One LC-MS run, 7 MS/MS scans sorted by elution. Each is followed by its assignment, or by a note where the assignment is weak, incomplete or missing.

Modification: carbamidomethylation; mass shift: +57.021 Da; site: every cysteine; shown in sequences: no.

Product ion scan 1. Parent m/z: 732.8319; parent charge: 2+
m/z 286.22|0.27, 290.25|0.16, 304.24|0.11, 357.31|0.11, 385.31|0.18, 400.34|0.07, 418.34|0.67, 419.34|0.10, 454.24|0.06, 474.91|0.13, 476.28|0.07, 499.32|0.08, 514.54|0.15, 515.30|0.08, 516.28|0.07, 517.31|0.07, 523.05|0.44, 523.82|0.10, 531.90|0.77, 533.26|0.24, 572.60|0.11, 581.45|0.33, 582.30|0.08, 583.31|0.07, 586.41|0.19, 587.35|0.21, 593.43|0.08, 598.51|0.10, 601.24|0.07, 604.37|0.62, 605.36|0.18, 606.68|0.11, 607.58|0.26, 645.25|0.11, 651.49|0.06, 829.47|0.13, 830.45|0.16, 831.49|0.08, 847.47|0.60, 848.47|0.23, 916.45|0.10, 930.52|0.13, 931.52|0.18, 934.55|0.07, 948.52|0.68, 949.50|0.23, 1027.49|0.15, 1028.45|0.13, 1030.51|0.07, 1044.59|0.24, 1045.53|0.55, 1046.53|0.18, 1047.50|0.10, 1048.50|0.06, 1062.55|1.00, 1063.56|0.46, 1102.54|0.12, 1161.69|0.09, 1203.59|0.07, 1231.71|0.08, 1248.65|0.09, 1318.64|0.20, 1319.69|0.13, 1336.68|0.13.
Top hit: TDSVNTNEADRDK
Probability: 99%
Bonds covered: 10 of 12
Observed mass: 1463.649 Da
Peak assignments:
m/z 286.22|0.27 "b3-H2O", 290.25|0.16 "?", 304.24|0.11 "b3", 357.31|0.11 "?", 385.31|0.18 "b4-H2O", 400.34|0.07 "y3-H2O", 418.34|0.67 "y3", 419.34|0.10 "y3 M+1", 454.24|0.06 "?", 474.91|0.13 "y8^2", 476.28|0.07 "?", 499.32|0.08 "b5-H2O", 514.54|0.15 "?", 515.30|0.08 "?", 516.28|0.07 "?", 517.31|0.07 "b5", 523.05|0.44 "y9-H2O^2", 523.82|0.10 "?", 531.90|0.77 "y9^2", 533.26|0.24 "y4", 572.60|0.11 "?", 581.45|0.33 "y10^2", 582.30|0.08 "?", 583.31|0.07 "?", 586.41|0.19 "y5-H2O", 587.35|0.21 "y5-NH3", 593.43|0.08 "?", 598.51|0.10 "?", 601.24|0.07 "b6-NH3", 604.37|0.62 "y5", 605.36|0.18 "y5 M+1", 606.68|0.11 "?", 607.58|0.26 "?", 645.25|0.11 "?", 651.49|0.06 "?", 829.47|0.13 "y7-H2O", 830.45|0.16 "y7-NH3", 831.49|0.08 "y7-NH3 M+1", 847.47|0.60 "y7", 848.47|0.23 "y7 M+1", 916.45|0.10 "?", 930.52|0.13 "y8-H2O", 931.52|0.18 "y8-NH3", 934.55|0.07 "?", 948.52|0.68 "y8", 949.50|0.23 "y8 M+1", 1027.49|0.15 "?", 1028.45|0.13 "?", 1030.51|0.07 "b10-NH3", 1044.59|0.24 "y9-H2O", 1045.53|0.55 "y9-NH3", 1046.53|0.18 "y9-NH3 M+1", 1047.50|0.10 "b10", 1048.50|0.06 "b10 M+1", 1062.55|1.00 "y9", 1063.56|0.46 "y9 M+1", 1102.54|0.12 "?", 1161.69|0.09 "y10", 1203.59|0.07 "b11", 1231.71|0.08 "y11-NH3", 1248.65|0.09 "y11", 1318.64|0.20 "b12", 1319.69|0.13 "b12 M+1", 1336.68|0.13 "?".

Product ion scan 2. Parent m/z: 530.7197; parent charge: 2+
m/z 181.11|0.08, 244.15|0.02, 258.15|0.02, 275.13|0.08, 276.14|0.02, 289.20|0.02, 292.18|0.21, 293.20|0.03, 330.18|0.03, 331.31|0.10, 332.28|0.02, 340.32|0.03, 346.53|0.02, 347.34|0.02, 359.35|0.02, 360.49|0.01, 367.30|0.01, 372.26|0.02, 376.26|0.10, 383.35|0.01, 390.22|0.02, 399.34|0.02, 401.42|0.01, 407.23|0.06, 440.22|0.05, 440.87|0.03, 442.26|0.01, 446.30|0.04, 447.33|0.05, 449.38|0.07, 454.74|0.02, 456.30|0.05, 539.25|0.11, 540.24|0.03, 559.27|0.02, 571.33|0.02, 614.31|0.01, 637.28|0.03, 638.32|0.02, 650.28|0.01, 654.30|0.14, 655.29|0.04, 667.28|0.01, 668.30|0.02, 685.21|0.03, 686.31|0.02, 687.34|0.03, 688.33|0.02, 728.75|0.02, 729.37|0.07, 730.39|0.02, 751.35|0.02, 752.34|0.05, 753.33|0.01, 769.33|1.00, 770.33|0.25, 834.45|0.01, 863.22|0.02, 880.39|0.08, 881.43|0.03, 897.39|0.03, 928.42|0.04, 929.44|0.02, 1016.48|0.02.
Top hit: YQDDYSRN
Probability: 99%
Bonds covered: 7 of 7
Observed mass: 1059.425 Da
Peak assignments:
m/z 181.11|0.08 "?", 244.15|0.02 "?", 258.15|0.02 "?", 275.13|0.08 "b2-NH3", 276.14|0.02 "?", 289.20|0.02 "y2", 292.18|0.21 "b2", 293.20|0.03 "?", 330.18|0.03 "?", 331.31|0.10 "?", 332.28|0.02 "?", 340.32|0.03 "?", 346.53|0.02 "?", 347.34|0.02 "?", 359.35|0.02 "?", 360.49|0.01 "?", 367.30|0.01 "?", 372.26|0.02 "?", 376.26|0.10 "y3", 383.35|0.01 "?", 390.22|0.02 "b3-NH3", 399.34|0.02 "?", 401.42|0.01 "?", 407.23|0.06 "b3", 440.22|0.05 "?", 440.87|0.03 "?", 442.26|0.01 "?", 446.30|0.04 "?", 447.33|0.05 "?", 449.38|0.07 "y7^2", 454.74|0.02 "?", 456.30|0.05 "?", 539.25|0.11 "y4", 540.24|0.03 "y4 M+1", 559.27|0.02 "?", 571.33|0.02 "?", 614.31|0.01 "?", 637.28|0.03 "y5-NH3", 638.32|0.02 "?", 650.28|0.01 "?", 654.30|0.14 "y5", 655.29|0.04 "y5 M+1", 667.28|0.01 "?", 668.30|0.02 "?", 685.21|0.03 "b5", 686.31|0.02 "?", 687.34|0.03 "?", 688.33|0.02 "?", 728.75|0.02 "?", 729.37|0.07 "?", 730.39|0.02 "?", 751.35|0.02 "y6-H2O", 752.34|0.05 "y6-NH3", 753.33|0.01 "y6-NH3 M+1", 769.33|1.00 "y6", 770.33|0.25 "y6 M+1", 834.45|0.01 "?", 863.22|0.02 "?", 880.39|0.08 "y7-NH3", 881.43|0.03 "y7-NH3 M+1", 897.39|0.03 "y7", 928.42|0.04 "b7", 929.44|0.02 "b7 M+1", 1016.48|0.02 "?".

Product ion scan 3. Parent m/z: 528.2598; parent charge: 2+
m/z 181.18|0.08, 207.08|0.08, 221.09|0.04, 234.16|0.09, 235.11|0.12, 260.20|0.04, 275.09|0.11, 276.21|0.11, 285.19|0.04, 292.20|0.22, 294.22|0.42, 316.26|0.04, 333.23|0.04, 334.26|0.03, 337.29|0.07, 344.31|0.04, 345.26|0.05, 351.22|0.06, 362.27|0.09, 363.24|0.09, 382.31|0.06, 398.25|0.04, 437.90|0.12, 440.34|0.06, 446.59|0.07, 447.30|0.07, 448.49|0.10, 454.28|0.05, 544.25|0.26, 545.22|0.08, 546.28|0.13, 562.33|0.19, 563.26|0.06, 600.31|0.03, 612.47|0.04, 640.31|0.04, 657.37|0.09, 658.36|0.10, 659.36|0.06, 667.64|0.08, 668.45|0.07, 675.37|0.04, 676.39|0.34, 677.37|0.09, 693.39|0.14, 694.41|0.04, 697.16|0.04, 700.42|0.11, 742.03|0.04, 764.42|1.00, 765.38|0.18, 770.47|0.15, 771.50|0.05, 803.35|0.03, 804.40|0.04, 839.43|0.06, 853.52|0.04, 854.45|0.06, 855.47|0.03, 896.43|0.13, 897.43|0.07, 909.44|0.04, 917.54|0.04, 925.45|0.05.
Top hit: YQAM[Oxidation]SQALK
Probability: 80%
Other contenders: GTGYNSIQSK as its M+1 isotope (10%)
Another sequence also explains some of the peaks.
Observed mass: 1054.505 Da
Peak assignments (best match):
m/z 181.18|0.08 "?", 207.08|0.08 "?", 221.09|0.04 "?", 234.16|0.09 "?", 235.11|0.12 "?", 260.20|0.04 "y2", 275.09|0.11 "b2-NH3", 276.21|0.11 "?", 285.19|0.04 "?", 292.20|0.22 "b2", 294.22|0.42 "?", 316.26|0.04 "?", 333.23|0.04 "?", 334.26|0.03 "?", 337.29|0.07 "?", 344.31|0.04 "?", 345.26|0.05 "b3-H2O", 351.22|0.06 "?", 362.27|0.09 "?", 363.24|0.09 "b3", 382.31|0.06 "?", 398.25|0.04 "?", 437.90|0.12 "y8-H2O^2", 440.34|0.06 "?", 446.59|0.07 "?", 447.30|0.07 "?", 448.49|0.10 "?", 454.28|0.05 "?", 544.25|0.26 "?", 545.22|0.08 "?", 546.28|0.13 "y5", 562.33|0.19 "?", 563.26|0.06 "?", 600.31|0.03 "?", 612.47|0.04 "?", 640.31|0.04 "?", 657.37|0.09 "?", 658.36|0.10 "?", 659.36|0.06 "?", 667.64|0.08 "?", 668.45|0.07 "?", 675.37|0.04 "y6-H2O", 676.39|0.34 "y6-NH3", 677.37|0.09 "y6-NH3 M+1", 693.39|0.14 "y6", 694.41|0.04 "y6 M+1", 697.16|0.04 "?", 700.42|0.11 "?", 742.03|0.04 "?", 764.42|1.00 "y7", 765.38|0.18 "y7 M+1", 770.47|0.15 "?", 771.50|0.05 "?", 803.35|0.03 "?", 804.40|0.04 "?", 839.43|0.06 "?", 853.52|0.04 "?", 854.45|0.06 "?", 855.47|0.03 "?", 896.43|0.13 "?", 897.43|0.07 "?", 909.44|0.04 "b8", 917.54|0.04 "?", 925.45|0.05 "?".

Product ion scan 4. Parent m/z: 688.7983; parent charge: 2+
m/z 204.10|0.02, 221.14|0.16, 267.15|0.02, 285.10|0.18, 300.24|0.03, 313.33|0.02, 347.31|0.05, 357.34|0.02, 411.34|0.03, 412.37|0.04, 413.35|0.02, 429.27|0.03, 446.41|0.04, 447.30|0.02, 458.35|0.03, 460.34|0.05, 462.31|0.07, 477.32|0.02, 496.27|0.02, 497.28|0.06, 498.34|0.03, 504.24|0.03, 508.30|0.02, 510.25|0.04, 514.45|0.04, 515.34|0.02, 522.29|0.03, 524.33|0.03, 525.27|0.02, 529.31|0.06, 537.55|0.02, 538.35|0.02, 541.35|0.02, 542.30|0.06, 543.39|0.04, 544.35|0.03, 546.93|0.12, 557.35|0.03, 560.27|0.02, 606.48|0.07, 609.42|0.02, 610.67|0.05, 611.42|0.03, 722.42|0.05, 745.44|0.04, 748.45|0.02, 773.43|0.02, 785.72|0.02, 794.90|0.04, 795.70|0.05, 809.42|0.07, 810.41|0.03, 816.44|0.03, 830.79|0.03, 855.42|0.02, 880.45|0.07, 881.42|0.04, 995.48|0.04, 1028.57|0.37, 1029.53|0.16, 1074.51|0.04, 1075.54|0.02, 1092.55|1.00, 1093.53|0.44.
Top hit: M[Oxidation]HPDASEATM[Oxidation]VR
Probability: 99%
Bonds covered: 6 of 11
Observed mass: 1375.582 Da
Peak assignments:
m/z 204.10|0.02 "?", 221.14|0.16 "?", 267.15|0.02 "b2-H2O", 285.10|0.18 "b2", 300.24|0.03 "?", 313.33|0.02 "?", 347.31|0.05 "?", 357.34|0.02 "?", 411.34|0.03 "?", 412.37|0.04 "?", 413.35|0.02 "?", 429.27|0.03 "?", 446.41|0.04 "?", 447.30|0.02 "?", 458.35|0.03 "?", 460.34|0.05 "?", 462.31|0.07 "?", 477.32|0.02 "?", 496.27|0.02 "?", 497.28|0.06 "b4", 498.34|0.03 "?", 504.24|0.03 "?", 508.30|0.02 "?", 510.25|0.04 "?", 514.45|0.04 "?", 515.34|0.02 "?", 522.29|0.03 "y4", 524.33|0.03 "?", 525.27|0.02 "?", 529.31|0.06 "?", 537.55|0.02 "?", 538.35|0.02 "?", 541.35|0.02 "?", 542.30|0.06 "?", 543.39|0.04 "?", 544.35|0.03 "?", 546.93|0.12 "y10^2", 557.35|0.03 "?", 560.27|0.02 "?", 606.48|0.07 "?", 609.42|0.02 "?", 610.67|0.05 "?", 611.42|0.03 "?", 722.42|0.05 "y6", 745.44|0.04 "?", 748.45|0.02 "?", 773.43|0.02 "?", 785.72|0.02 "?", 794.90|0.04 "?", 795.70|0.05 "?", 809.42|0.07 "y7", 810.41|0.03 "y7 M+1", 816.44|0.03 "?", 830.79|0.03 "?", 855.42|0.02 "b8", 880.45|0.07 "y8", 881.42|0.04 "y8 M+1", 995.48|0.04 "y9", 1028.57|0.37 "?", 1029.53|0.16 "?", 1074.51|0.04 "y10-H2O", 1075.54|0.02 "?", 1092.55|1.00 "y10", 1093.53|0.44 "y10 M+1".

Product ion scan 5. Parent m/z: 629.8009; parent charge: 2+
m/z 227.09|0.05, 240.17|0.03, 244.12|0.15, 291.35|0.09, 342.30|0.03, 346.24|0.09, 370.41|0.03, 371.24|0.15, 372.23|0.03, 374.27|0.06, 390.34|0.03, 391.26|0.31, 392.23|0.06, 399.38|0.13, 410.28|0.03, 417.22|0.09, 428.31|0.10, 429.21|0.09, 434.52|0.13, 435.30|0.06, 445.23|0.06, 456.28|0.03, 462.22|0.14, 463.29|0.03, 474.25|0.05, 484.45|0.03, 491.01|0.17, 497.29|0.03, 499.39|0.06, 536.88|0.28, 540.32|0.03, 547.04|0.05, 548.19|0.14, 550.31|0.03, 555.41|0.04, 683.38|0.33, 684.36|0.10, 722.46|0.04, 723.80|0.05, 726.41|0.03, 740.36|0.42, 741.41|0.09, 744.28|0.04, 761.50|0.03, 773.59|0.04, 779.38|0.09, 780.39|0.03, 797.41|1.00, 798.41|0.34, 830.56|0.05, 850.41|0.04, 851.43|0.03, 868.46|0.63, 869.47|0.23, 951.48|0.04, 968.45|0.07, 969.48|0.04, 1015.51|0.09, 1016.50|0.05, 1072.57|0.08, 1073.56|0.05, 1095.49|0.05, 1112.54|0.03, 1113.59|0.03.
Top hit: WGFAGGPASHGSK
Probability: 99%
Bonds covered: 10 of 12
Observed mass: 1257.587 Da
Peak assignments:
m/z 227.09|0.05 "?", 240.17|0.03 "?", 244.12|0.15 "b2", 291.35|0.09 "y3", 342.30|0.03 "y7^2", 346.24|0.09 "?", 370.41|0.03 "?", 371.24|0.15 "?", 372.23|0.03 "?", 374.27|0.06 "?", 390.34|0.03 "?", 391.26|0.31 "b3", 392.23|0.06 "b3 M+1", 399.38|0.13 "y9^2", 410.28|0.03 "y4-H2O", 417.22|0.09 "?", 428.31|0.10 "y4", 429.21|0.09 "?", 434.52|0.13 "?", 435.30|0.06 "?", 445.23|0.06 "?", 456.28|0.03 "?", 462.22|0.14 "b4", 463.29|0.03 "b4 M+1", 474.25|0.05 "?", 484.45|0.03 "?", 491.01|0.17 "?", 497.29|0.03 "y5-H2O", 499.39|0.06 "?", 536.88|0.28 "y12^2", 540.32|0.03 "?", 547.04|0.05 "?", 548.19|0.14 "?", 550.31|0.03 "?", 555.41|0.04 "?", 683.38|0.33 "y7", 684.36|0.10 "y7 M+1", 722.46|0.04 "y8-H2O", 723.80|0.05 "?", 726.41|0.03 "b8-H2O", 740.36|0.42 "y8", 741.41|0.09 "y8 M+1", 744.28|0.04 "b8", 761.50|0.03 "?", 773.59|0.04 "?", 779.38|0.09 "y9-H2O", 780.39|0.03 "?", 797.41|1.00 "y9", 798.41|0.34 "y9 M+1", 830.56|0.05 "?", 850.41|0.04 "y10-H2O", 851.43|0.03 "?", 868.46|0.63 "y10", 869.47|0.23 "y10 M+1", 951.48|0.04 "?", 968.45|0.07 "b10", 969.48|0.04 "b10 M+1", 1015.51|0.09 "y11", 1016.50|0.05 "y11 M+1", 1072.57|0.08 "y12", 1073.56|0.05 "y12 M+1", 1095.49|0.05 "?", 1112.54|0.03 "b12", 1113.59|0.03 "?".

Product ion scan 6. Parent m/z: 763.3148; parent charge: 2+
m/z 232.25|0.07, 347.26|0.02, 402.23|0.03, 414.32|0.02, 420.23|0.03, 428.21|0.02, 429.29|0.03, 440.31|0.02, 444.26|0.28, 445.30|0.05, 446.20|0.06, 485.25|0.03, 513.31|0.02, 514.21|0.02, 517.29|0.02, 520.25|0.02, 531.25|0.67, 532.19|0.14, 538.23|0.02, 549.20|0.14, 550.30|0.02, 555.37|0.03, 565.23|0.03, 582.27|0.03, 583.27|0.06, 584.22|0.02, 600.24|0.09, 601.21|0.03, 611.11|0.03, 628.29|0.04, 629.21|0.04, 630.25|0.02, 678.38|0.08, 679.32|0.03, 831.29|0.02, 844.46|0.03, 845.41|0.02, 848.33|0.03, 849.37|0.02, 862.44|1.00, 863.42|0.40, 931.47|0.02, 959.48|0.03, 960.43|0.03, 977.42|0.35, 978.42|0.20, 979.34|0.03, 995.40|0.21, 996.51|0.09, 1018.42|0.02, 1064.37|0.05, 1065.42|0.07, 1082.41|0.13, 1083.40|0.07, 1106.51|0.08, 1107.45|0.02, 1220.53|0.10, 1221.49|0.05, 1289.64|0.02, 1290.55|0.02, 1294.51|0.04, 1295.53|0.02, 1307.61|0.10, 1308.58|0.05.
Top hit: MSSNEDPSFSPDGR
Probability: 70%
Other contenders: M[Oxidation]ASNEDPSFSPDGR (15%)
Another sequence also explains some of the peaks.
Observed mass: 1524.615 Da
Peak assignments (best match):
m/z 232.25|0.07 "y2", 347.26|0.02 "y3", 402.23|0.03 "b4-H2O", 414.32|0.02 "?", 420.23|0.03 "b4", 428.21|0.02 "?", 429.29|0.03 "?", 440.31|0.02 "?", 444.26|0.28 "y4", 445.30|0.05 "y4 M+1", 446.20|0.06 "?", 485.25|0.03 "?", 513.31|0.02 "y5-H2O", 514.21|0.02 "y5-NH3", 517.29|0.02 "?", 520.25|0.02 "?", 531.25|0.67 "y5", 532.19|0.14 "?", 538.23|0.02 "?", 549.20|0.14 "b5", 550.30|0.02 "b5 M+1", 555.37|0.03 "?", 565.23|0.03 "?", 582.27|0.03 "?", 583.27|0.06 "?", 584.22|0.02 "?", 600.24|0.09 "?", 601.21|0.03 "?", 611.11|0.03 "?", 628.29|0.04 "?", 629.21|0.04 "?", 630.25|0.02 "?", 678.38|0.08 "y6", 679.32|0.03 "y6 M+1", 831.29|0.02 "b8-NH3", 844.46|0.03 "y8-H2O", 845.41|0.02 "?", 848.33|0.03 "b8", 849.37|0.02 "?", 862.44|1.00 "y8", 863.42|0.40 "y8 M+1", 931.47|0.02 "?", 959.48|0.03 "y9-H2O", 960.43|0.03 "?", 977.42|0.35 "y9", 978.42|0.20 "?", 979.34|0.03 "?", 995.40|0.21 "b9", 996.51|0.09 "b9 M+1", 1018.42|0.02 "?", 1064.37|0.05 "b10-H2O", 1065.42|0.07 "b10-NH3", 1082.41|0.13 "b10", 1083.40|0.07 "b10 M+1", 1106.51|0.08 "y10", 1107.45|0.02 "y10 M+1", 1220.53|0.10 "y11", 1221.49|0.05 "y11 M+1", 1289.64|0.02 "y12-H2O", 1290.55|0.02 "y12-NH3", 1294.51|0.04 "b12", 1295.53|0.02 "b12 M+1", 1307.61|0.10 "y12", 1308.58|0.05 "y12 M+1".

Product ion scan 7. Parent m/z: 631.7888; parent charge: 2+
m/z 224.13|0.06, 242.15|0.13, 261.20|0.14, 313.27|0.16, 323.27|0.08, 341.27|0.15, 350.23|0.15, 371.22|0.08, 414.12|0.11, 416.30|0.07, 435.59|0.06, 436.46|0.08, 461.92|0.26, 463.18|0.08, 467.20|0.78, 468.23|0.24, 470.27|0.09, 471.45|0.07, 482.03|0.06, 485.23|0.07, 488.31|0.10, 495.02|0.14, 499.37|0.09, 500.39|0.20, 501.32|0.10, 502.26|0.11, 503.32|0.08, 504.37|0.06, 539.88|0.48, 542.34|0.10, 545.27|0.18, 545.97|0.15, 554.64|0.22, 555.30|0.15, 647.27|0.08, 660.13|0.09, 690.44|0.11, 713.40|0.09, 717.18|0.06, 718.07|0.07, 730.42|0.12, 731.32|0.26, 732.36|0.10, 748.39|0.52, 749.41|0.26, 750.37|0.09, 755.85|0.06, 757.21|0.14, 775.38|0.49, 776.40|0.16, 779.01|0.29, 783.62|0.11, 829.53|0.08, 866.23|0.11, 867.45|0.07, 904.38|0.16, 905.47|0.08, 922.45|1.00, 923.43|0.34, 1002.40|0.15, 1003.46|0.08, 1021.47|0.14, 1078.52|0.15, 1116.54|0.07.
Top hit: SPGVFFDHDGGK
Probability: 90%
Bonds covered: 6 of 11
Observed mass: 1261.563 Da
Peak assignments:
m/z 224.13|0.06 "b3-H2O", 242.15|0.13 "b3", 261.20|0.14 "y3", 313.27|0.16 "a4", 323.27|0.08 "b4-H2O", 341.27|0.15 "b4", 350.23|0.15 "?", 371.22|0.08 "?", 414.12|0.11 "?", 416.30|0.07 "?", 435.59|0.06 "?", 436.46|0.08 "?", 461.92|0.26 "y8^2", 463.18|0.08 "?", 467.20|0.78 "?", 468.23|0.24 "?", 470.27|0.09 "b5-H2O", 471.45|0.07 "?", 482.03|0.06 "?", 485.23|0.07 "?", 488.31|0.10 "b5", 495.02|0.14 "?", 499.37|0.09 "?", 500.39|0.20 "?", 501.32|0.10 "?", 502.26|0.11 "?", 503.32|0.08 "?", 504.37|0.06 "?", 539.88|0.48 "y10^2", 542.34|0.10 "?", 545.27|0.18 "?", 545.97|0.15 "?", 554.64|0.22 "?", 555.30|0.15 "?", 647.27|0.08 "?", 660.13|0.09 "?", 690.44|0.11 "?", 713.40|0.09 "?", 717.18|0.06 "?", 718.07|0.07 "?", 730.42|0.12 "?", 731.32|0.26 "?", 732.36|0.10 "?", 748.39|0.52 "?", 749.41|0.26 "?", 750.37|0.09 "?", 755.85|0.06 "?", 757.21|0.14 "?", 775.38|0.49 "y7", 776.40|0.16 "y7 M+1", 779.01|0.29 "?", 783.62|0.11 "?", 829.53|0.08 "?", 866.23|0.11 "?", 867.45|0.07 "?", 904.38|0.16 "?", 905.47|0.08 "?", 922.45|1.00 "y8", 923.43|0.34 "y8 M+1", 1002.40|0.15 "b9", 1003.46|0.08 "?", 1021.47|0.14 "y9", 1078.52|0.15 "y10", 1116.54|0.07 "b11".

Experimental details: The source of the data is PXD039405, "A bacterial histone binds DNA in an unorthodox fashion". The proteins were cleaved with trypsin. Fragmentation method: CID. Fragments were measured at unit resolution, so match them within 0.5 m/z.